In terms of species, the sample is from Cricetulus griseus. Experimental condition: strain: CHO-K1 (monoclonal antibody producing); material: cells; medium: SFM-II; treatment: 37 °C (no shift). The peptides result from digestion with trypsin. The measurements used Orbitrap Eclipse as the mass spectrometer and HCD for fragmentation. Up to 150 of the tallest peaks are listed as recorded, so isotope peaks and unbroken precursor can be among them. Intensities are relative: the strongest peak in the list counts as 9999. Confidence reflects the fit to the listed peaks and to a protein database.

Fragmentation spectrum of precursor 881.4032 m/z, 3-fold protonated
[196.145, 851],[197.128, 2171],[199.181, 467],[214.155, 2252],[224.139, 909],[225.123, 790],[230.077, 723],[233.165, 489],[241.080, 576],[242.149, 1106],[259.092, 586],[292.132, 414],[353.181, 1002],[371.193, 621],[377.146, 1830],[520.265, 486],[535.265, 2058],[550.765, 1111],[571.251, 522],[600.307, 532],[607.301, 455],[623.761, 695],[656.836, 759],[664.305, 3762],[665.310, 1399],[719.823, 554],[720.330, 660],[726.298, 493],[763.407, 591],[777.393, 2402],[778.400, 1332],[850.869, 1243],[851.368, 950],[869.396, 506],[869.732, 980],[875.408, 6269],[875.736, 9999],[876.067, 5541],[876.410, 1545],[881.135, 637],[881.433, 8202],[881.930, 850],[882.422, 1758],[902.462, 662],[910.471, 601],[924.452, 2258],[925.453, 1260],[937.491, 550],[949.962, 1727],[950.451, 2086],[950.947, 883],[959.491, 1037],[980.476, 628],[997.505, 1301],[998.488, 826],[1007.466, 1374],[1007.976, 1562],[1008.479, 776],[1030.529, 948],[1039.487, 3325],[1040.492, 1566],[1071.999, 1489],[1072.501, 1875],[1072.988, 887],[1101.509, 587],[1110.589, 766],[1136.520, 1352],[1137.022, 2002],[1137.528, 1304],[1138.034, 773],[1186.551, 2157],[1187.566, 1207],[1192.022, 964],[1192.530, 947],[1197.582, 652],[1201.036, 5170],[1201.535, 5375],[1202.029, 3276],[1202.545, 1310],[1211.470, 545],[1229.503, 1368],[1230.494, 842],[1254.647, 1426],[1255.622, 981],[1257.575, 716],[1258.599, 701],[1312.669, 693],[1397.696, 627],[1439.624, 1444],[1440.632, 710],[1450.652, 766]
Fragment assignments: 535.265: y4, 664.305: y5 +E, 777.393: y6 +I, 924.452: y7 +F, 1039.487: y8 +D, 1186.551: y9 +F, 949.962: y16++, 1007.466: y17++ +D, 1071.999: y18++ +E, 1136.520: y19++ +E, 1201.036: y20++ +E, 1257.575: y21++ +L, 242.149: b2 +QL, 371.193: b3 +E, 623.761: b11++, 1192.022: y20-H2O++, 224.139: b2-H2O, 225.123: b2-NH3, 353.181: b3-H2O, 726.298: b6-H2O, 1229.503: b11-NH3, 1439.624: b13-NH3, 719.823: b13-H2O++, 850.869: b15-H2O++, 214.155: a2, 875.408: prec-H2O+++, 241.080: internal-EE-H2O, 259.092: internal-EE, 665.310: y5 M+1, 720.330: b13-H2O++ M+1, 778.400: y6 M+1, 851.368: b15-H2O++ M+1, 875.736: prec-H2O+++ M+1, 876.067: prec-H2O+++ M+2, 876.410: prec-H2O+++ M+3, 925.453: y7 M+1, 1007.976: y17++ M+1, 1008.479: y17++ M+2, 1040.492: y8 M+1, 1072.501: y18++ M+1, 1137.022: y19++ M+1, 1137.528: y19++ M+2, 1138.034: y19++ M+3, 1192.530: y20-H2O++ M+1, 1201.535: y20++ M+1, 1202.029: y20++ M+2, 1440.632: b13-NH3 M+1
What it could be:
* QLEEEDGSRDSPLFDFIESC(cam)LR, 99%
Mods: carbamidomethylation on C20; Calculated monoisotopic mass: 2641.1966 Da; Precursor mass error: -3.3 ppm; Share of listed intensity explained: 67%; Backbone bonds with an ion: 13 of 21; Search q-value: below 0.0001; Protein's organism: Cricetulus griseus; Precursor neutral mass: 2641.188 Da; Residues whose order the peaks leave open: G7-S11, P12-L13, S19-R22